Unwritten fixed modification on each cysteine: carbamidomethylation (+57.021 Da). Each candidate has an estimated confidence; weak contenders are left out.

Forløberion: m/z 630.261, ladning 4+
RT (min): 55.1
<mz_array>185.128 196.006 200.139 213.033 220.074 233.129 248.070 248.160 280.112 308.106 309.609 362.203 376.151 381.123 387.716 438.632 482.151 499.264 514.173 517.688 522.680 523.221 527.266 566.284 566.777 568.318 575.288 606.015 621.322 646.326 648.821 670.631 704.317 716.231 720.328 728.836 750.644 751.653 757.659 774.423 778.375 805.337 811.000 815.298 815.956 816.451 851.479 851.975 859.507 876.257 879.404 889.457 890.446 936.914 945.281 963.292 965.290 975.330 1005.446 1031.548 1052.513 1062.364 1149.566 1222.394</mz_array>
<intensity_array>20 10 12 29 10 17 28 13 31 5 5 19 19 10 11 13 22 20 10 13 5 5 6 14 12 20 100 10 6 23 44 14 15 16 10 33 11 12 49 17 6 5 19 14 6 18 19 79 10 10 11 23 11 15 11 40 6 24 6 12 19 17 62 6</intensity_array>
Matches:
1. SCCTHDSDVCFPYDKFHNTK | 99%
Modified residues: only the fixed ones; Molecular formula: C106H152N30O36S3; Intensity explained: 66%; Bond coverage: 17 of 19; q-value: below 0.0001; Protein: Tetraspanin (NEMVEDRAFT_v1g237418, A7SPQ7); Protein positions: 165-184; Stretches of unproven order: S7-D8, T19-K20
Assigned peaks:
220.074 → a2+
248.070 → b2+
248.160 → y2+
280.112 → int(CF-CO)
308.106 → int(CF)
362.203 → y3+
376.151 → int(PYD)
381.123 → b6++
387.716 → y6++
482.151 → b8++
499.264 → y4+
514.173 → int(CTHD)
522.680 → b9-H2O++
523.221 → int(FPYD)
566.284 → y9-H2O++
566.777 → y9-NH3++
575.288 → y9++
646.326 → y5+
648.821 → y10++
670.631 → y16+++
704.317 → y17+++
720.328 → y11-NH3++
728.836 → y11++
757.659 → y18+++
774.423 → y6+
778.375 → y12++
811.000 → y19+++
815.298 → b13++
879.404 → y14++
889.457 → y7+
936.914 → y15++
945.281 → b8-H2O+
963.292 → b8+
1005.446 → y16++
1052.513 → y8+
1062.364 → b9+
1149.566 → y9+
1222.394 → b10+

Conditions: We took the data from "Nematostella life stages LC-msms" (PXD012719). The sample was obtained from Nematostella vectensis. Proteins were proteolysed with trypsin. Run on Q Exactive, fragmented with HCD.